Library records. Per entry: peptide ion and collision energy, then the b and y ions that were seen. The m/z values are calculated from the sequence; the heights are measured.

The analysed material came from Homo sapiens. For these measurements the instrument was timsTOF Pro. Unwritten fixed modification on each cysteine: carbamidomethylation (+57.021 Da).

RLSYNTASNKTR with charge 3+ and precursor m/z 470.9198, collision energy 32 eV
270.192 = 31 b2
357.224 = 56 b3
404.262 = 34 y3
518.305 = 40 y4
520.288 = 41 b4
571.283 = 57 y10^2+
605.337 = 100 y5
634.331 = 45 b5
676.374 = 44 y6
777.421 = 48 y7

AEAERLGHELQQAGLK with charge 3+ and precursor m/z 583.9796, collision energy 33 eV
260.197 = 44 y2
317.218 = 26 y3
388.255 = 83 y4
432.720 = 66 b8^2+
497.241 = 77 b9^2+
516.314 = 48 y5
553.783 = 50 b10^2+
557.268 = 34 b5
617.812 = 53 b11^2+
644.373 = 100 y6
675.386 = 86 y12^2+
681.842 = 58 b12^2+
717.360 = 42 b13^2+
727.373 = 50 b7
739.907 = 52 y13^2+
745.871 = 57 b14^2+
757.457 = 79 y7
775.426 = 70 y14^2+
839.947 = 44 y15^2+
864.432 = 39 b8
886.499 = 24 y8
1080.580 = 34 y10
1106.559 = 43 b10

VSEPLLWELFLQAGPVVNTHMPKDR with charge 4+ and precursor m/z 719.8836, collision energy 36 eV
413.203 = 40 b4
418.241 = 45 y3
515.294 = 78 y4
526.287 = 41 b5
549.280 = 50 y9^2+
598.814 = 60 y10^2+
639.371 = 34 b6
646.334 = 50 y5
647.340 = 65 y11^2+
675.851 = 100 y12^2+
711.370 = 36 y13^2+
775.399 = 66 y14^2+
783.393 = 56 y6
825.451 = 20 b7
831.941 = 60 y15^2+
884.441 = 41 y7
905.475 = 76 y16^2+
954.493 = 43 b8
998.484 = 34 y8
1026.538 = 43 y18^2+
1067.577 = 34 b9
1097.552 = 6 y9
1119.578 = 94 y19^2+
1196.620 = 6 y10
1327.730 = 26 b11

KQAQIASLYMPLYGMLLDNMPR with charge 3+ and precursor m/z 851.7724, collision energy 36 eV
403.212 = 24 y3
517.255 = 62 y4
616.329 = 100 b11^2+
632.282 = 43 y5
710.360 = 81 y12^2+
745.366 = 50 y6
782.913 = 71 b14^2+
840.494 = 42 b8
858.450 = 19 y7
904.976 = 74 b16^2+
989.491 = 26 y8
1003.557 = 57 b9
1046.512 = 55 y9
1134.598 = 28 b10
1209.575 = 26 y10
1322.660 = 94 y11